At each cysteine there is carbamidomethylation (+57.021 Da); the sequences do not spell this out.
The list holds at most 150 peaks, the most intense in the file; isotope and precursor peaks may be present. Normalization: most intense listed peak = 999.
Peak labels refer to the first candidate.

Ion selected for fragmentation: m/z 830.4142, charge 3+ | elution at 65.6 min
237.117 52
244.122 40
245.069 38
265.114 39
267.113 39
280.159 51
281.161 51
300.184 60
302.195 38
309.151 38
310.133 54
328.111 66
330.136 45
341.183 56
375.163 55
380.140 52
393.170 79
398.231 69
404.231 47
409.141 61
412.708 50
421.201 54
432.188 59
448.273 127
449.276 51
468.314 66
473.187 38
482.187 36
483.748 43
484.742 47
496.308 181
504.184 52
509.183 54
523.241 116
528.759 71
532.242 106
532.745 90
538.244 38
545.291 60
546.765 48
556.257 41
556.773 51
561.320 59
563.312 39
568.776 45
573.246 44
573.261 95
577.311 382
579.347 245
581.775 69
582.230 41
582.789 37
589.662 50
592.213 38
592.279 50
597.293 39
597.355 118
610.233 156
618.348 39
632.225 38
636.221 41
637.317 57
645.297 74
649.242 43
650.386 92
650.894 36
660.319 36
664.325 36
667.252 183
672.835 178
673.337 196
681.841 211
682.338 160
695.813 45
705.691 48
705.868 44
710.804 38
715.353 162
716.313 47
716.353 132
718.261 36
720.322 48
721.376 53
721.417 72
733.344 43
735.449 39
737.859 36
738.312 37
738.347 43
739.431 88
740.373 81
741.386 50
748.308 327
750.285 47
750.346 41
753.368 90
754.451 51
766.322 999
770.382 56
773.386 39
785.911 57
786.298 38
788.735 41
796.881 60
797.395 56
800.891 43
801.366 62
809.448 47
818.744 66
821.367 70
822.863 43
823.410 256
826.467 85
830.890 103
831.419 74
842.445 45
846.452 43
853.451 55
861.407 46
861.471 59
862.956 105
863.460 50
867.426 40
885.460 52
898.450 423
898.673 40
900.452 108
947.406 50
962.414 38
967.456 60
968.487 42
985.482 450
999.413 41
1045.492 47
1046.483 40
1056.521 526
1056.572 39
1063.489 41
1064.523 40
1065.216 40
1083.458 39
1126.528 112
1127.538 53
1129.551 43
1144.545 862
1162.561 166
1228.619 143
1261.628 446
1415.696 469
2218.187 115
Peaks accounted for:
448.273 y4
577.311 y5
740.373 y6
898.450 y8
985.482 y9
1056.521 y10
528.759 y10++
1228.619 y12
664.325 y13++
265.114 b2
380.140 b3
509.183 b4
610.233 b5
667.252 b6
766.322 b7
1063.489 b10
1162.561 b11
1261.628 b12
280.159 y5-H2O++
823.410 y7-H2O
412.708 y7-NH3++
967.456 y9-H2O
853.451 y17-H2O++
592.213 b5-H2O
649.242 b6-H2O
748.308 b7-H2O
1045.492 b10-H2O
1144.545 b11-H2O
1415.696 b14-H2O
496.308 internal PVTVV
597.355 internal PVTVVT
449.276 y4 isotope
Assignment: YTDETGVPVTVVTAASGTYESTLK, 0.99
Modified residues: none | Molecular formula: C109H173N25O41 | Monoisotopic mass: 2488.2221 Da | Mass error: -0.5 ppm | Explained intensity: 49% | Backbone bonds with an ion: 15 of 23 | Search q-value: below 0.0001 | Precursor neutral mass: 2488.221 Da

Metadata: Proteolysis: trypsin.